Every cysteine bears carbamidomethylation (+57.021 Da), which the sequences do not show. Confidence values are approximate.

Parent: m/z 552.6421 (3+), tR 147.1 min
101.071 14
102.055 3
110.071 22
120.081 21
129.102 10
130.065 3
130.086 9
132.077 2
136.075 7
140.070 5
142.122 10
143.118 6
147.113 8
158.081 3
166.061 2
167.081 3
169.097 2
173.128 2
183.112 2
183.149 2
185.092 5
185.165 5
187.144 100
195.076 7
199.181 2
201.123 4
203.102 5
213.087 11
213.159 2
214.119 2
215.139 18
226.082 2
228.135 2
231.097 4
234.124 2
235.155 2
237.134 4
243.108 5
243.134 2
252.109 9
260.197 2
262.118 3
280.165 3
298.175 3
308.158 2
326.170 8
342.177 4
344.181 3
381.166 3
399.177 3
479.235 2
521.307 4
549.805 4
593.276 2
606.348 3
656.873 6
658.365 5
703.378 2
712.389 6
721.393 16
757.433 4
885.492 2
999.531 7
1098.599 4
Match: TIETIVNQVHNFLK
Posterior probability: 0.99
Modified residues: none
Chemical formula: C75H122N20O22
Error: +0.1 ppm
From protein: Bm6380 (Bma-mrg-1.2, A0A0K0JMY2)
Organism: Brugia malayi
Measured neutral mass: 1654.904 Da
Residues whose order the peaks leave open: T1-I2, N11-F12
Peak assignments: imm(Q) = 101.071 | imm(E) = 102.055 | imm(H) = 110.071 | imm(F) = 120.081 | y1-H2O = 129.102 | y1-NH3 = 130.086 | y1 = 147.113 | internal IV-CO = 185.165 | a2 = 187.144 | internal ET-CO = 203.102 | internal ET-H2O = 213.087 | internal IV = 213.159 | internal VN = 214.119 | b2 = 215.139 | internal QV = 228.135 | internal ET = 231.097 | internal NF-CO = 234.124 | internal VH = 237.134 | internal NQ = 243.108 | internal IE = 243.134 | internal HN = 252.109 | y2 = 260.197 | internal NF = 262.118 | b3-H2O = 326.170 | internal VNQ = 342.177 | b3 = 344.181 | internal HNF = 399.177 | internal NQVH = 479.235 | y4 = 521.307 | y9 2+ = 549.805 | y10 2+ = 606.348 | y11 2+ = 656.873 | y5 = 658.365 | y12-H2O 2+ = 712.389 | y12 2+ = 721.393 | y6 = 757.433 | y7 = 885.492 | y8 = 999.531 | y9 = 1098.599

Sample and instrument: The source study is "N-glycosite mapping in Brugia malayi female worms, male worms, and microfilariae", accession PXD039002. Taxon: Brugia malayi. The sample: material: microfilariae; time: microfilariae; treatment: PNGase F deglycosylation in 18O water; extract: total tryptic peptides (no enrichment). Enzymatic digestion was performed using trypsin. Fragmentation: HCD; instrument: Q Exactive.